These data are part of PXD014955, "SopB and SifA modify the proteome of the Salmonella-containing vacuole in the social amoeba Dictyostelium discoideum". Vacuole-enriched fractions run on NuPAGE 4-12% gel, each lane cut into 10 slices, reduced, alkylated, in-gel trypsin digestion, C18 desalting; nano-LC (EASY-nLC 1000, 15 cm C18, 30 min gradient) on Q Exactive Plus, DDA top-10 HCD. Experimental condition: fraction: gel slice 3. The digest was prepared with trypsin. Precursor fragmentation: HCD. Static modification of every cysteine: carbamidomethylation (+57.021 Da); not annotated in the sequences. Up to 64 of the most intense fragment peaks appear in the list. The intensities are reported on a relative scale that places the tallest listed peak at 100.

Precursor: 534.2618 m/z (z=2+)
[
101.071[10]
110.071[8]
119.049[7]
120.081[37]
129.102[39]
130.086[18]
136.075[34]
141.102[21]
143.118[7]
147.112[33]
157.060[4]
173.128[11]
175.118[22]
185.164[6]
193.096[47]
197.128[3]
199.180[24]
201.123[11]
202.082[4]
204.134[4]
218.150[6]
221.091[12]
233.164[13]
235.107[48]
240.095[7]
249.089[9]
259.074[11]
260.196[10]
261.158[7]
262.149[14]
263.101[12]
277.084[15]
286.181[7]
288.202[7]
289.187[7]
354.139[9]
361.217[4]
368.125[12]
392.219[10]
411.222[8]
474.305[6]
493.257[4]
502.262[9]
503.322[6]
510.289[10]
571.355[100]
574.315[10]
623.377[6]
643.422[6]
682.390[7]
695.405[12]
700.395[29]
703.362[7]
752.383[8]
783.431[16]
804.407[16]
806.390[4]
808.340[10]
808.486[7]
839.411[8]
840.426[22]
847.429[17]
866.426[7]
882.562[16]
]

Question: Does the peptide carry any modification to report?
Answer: Yes, the peptide carries oxidation on M3.

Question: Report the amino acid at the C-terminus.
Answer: R (arginine).

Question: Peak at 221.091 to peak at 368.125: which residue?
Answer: Taking the difference yields 147.034, in agreement with methionine (M) with oxidation, residue mass 147.035.

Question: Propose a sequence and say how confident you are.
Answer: GYM[Oxidation]EPLVSR
Conf.: 0.99
Could also be: n/a

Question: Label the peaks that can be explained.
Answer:
mz,ion
175.118,y1
262.149,y2
361.217,y3
474.305,y4
571.355,y5
286.181,y5^2
700.395,y6
847.429,y7
221.091,b2
368.125,b3
682.390,y6-H2O
783.431,y7-CH4SO
193.096,a2
502.262,precursor-CH4SO^2
136.075,imm. Y

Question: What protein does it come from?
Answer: RhoGEF domain-containing protein (gxcD, Q55G27, Dictyostelium discoideum), residues 268 to 276.

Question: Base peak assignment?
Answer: m/z 571.355 = y5; the last 5 residues (PLVSR), charge 1+.

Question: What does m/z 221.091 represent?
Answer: The peak at m/z 221.091 is assigned to b2, which represents the first 2 residues (GY), charge 1+.